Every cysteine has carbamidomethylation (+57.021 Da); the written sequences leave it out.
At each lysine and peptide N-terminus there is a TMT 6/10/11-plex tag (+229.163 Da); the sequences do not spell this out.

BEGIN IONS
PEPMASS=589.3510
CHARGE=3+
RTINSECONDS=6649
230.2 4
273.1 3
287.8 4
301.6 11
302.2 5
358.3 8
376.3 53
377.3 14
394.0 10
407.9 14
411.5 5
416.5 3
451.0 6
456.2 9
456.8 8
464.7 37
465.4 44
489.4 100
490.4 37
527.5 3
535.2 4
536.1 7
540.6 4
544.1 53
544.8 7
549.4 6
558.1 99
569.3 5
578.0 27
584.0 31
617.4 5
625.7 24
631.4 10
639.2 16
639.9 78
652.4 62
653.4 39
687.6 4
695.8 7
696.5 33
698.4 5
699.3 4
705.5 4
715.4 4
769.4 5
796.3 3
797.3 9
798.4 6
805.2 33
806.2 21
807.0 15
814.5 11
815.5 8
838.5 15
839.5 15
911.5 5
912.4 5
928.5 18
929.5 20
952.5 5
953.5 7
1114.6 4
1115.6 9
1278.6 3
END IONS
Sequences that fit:
1. RSELVNWYLK, 0.99
Chemical formula: C77[13C]8H134N18[15N]2O20; Monoisotopic mass: 1765.0292 Da; Share of listed intensity explained: 45%; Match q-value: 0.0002; Protein match: DNA replication licensing factor MCM6 (MCM6, Q14566); Location: 745-754; Residues the ladder does not order: R1-E3
Assigned peaks:
301.6: b3++
376.3: y1
377.3: y1 isotope
407.9: b5++
464.7: b6++
489.4: y2
490.4: y2 isotope
558.1: b7++
639.2: b8++
652.4: y3
695.8: b9++
698.4: b4-NH3
715.4: b4
814.5: b5
838.5: y4
928.5: b6
952.5: y5
1114.6: b7

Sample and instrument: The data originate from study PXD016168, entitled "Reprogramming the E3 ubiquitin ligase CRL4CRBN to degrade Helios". The sample was sourced from Homo sapiens. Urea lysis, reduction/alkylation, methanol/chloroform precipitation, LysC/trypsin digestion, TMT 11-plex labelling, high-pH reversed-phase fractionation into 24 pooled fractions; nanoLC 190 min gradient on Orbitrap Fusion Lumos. Recorded for this sample: run type: fraction series; strain: Jurkat; material: cells; health: T-cell acute lymphoblastic leukemia cell line; time: 4 hours; tmt channels: vehicle (DMSO) x3, ALV1 1 µM, ALV2 1 µM; fraction: 5. The protease used was trypsin. Instrument: Orbitrap Fusion Lumos, CID. Expect fragment mass errors of up to 0.5 m/z.